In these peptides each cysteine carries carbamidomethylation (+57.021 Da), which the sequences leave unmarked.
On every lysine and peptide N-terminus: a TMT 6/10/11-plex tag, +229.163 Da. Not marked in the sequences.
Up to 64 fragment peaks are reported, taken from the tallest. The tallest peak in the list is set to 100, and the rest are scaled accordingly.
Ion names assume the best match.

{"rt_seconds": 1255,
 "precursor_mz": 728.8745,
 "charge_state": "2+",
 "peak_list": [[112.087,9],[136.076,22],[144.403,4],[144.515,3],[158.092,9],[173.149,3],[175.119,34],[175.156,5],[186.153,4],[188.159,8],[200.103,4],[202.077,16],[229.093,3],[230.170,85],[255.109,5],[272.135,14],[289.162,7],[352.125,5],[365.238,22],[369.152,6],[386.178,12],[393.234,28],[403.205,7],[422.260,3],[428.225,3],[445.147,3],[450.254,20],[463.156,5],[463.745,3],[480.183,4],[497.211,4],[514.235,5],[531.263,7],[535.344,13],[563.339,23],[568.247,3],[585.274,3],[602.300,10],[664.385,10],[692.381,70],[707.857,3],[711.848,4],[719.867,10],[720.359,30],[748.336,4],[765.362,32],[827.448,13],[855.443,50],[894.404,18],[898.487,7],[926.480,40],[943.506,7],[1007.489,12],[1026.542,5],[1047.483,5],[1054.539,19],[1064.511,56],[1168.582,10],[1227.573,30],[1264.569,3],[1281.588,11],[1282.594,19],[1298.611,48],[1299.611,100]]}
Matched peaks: 175.119 y1 +R; 289.162 y2 +N; 403.205 y3 +N; 531.263 y4 +Q; 602.300 y5 +A; 765.362 y6 +Y; 894.404 y7 +E; 1007.489 y8 +L; 1064.511 y9 +G; 393.234 b1 +Y; 450.254 b2 +G; 563.339 b3 +L; 692.381 b4 +E; 855.443 b5 +Y; 926.480 b6 +A; 1054.539 b7 +Q; 1168.582 b8 +N; 158.092 y1-NH3; 272.135 y2-NH3; 386.178 y3-NH3; 514.235 y4-NH3; 585.274 y5-NH3; 748.336 y6-NH3; 1047.483 y9-NH3; 365.238 a1; 422.260 a2; 535.344 a3; 664.385 a4; 827.448 a5; 898.487 a6; 1026.542 a7; 719.867 parent-H2O++; 720.359 parent-NH3++; 200.103 int(AQ); 229.093 int(NN); 112.087 imm(R-NH3); 136.076 imm(Y); 230.170 intact tag
Putative IDs:
  YGLEYAQNNR [very high, 99%]
Molecular formula: C61[13C]4H98N17[15N]O20; Monoisotopic mass: 1455.7309 Da; Intensity explained: 70%; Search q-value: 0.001; From protein: Phospho-N-acetylmuramoyl-pentapeptide-transferase (mraY, A0A1Z3W610); Measured neutral mass: 1455.734 Da; Order not fixed by the main ion series: none

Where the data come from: The sample analysed here came from Chryseobacterium sp. P567. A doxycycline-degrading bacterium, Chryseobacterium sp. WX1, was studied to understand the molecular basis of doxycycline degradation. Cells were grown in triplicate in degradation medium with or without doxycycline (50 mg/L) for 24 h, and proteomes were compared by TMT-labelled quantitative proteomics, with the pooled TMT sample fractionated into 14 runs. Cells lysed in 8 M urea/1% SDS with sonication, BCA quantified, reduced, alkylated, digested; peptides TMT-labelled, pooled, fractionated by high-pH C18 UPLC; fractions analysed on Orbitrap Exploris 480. The sample: strain: WX1; material: cells; time: 24 h; medium: doxycycline degradation medium. Digestion: trypsin. The mass spectrometer used was Orbitrap Exploris 480, with HCD as the fragmentation method.